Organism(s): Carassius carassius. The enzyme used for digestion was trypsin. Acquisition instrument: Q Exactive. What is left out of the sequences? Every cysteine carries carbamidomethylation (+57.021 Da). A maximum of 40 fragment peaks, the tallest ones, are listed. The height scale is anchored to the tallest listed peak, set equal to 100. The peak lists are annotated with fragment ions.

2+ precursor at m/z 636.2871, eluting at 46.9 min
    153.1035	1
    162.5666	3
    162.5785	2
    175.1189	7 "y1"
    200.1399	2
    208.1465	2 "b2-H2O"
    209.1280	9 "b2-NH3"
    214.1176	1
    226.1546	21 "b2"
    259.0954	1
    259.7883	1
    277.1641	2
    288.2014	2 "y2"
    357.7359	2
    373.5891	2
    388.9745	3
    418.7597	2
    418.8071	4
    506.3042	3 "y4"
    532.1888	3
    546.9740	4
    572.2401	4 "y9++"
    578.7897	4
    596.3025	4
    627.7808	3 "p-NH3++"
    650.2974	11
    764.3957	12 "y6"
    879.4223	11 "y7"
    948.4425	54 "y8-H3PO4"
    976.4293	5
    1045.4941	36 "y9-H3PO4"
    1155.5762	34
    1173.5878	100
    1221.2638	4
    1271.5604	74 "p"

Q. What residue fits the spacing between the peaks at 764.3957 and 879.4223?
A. It works out to 115.0266, which fits aspartate (D) (residue mass 115.0269).

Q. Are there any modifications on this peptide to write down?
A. Yes - phosphorylation on S3.

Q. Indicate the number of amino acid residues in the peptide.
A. Its length is 10 residues.

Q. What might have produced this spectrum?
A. KPS[Phospho]DEEFALR
Probability: 99%

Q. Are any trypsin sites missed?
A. No missed sites.

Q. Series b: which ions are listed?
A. b2.